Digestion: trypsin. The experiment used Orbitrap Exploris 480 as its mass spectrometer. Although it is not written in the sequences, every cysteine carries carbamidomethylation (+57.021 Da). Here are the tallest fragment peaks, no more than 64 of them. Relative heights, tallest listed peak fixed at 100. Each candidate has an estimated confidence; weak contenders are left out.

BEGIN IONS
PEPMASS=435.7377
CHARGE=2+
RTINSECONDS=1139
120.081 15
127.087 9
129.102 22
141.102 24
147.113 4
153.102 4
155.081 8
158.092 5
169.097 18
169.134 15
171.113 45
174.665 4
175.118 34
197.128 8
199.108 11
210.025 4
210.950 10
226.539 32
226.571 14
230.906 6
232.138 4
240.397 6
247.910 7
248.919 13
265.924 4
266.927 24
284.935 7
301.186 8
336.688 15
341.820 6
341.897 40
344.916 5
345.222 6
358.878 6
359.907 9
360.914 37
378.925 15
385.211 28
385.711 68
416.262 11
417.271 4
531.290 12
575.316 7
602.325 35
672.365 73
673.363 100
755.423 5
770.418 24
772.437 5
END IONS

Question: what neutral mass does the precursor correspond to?
869.461 Da, i.e. (m/z − 1.00728) × 2.

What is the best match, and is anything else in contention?
1) TPPTELGR (confidence 99%)

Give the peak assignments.
672.365 -> y6+ | 171.113 -> a2+ | 175.118 -> y1+ | 385.211 -> y7++ | 336.688 -> y6++ | 199.108 -> b2+ | 575.316 -> y5+ | 345.222 -> y3+ | 158.092 -> y1-NH3+ | 232.138 -> y2+

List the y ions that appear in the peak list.
y1, y2, y3, y5, y6 and y7.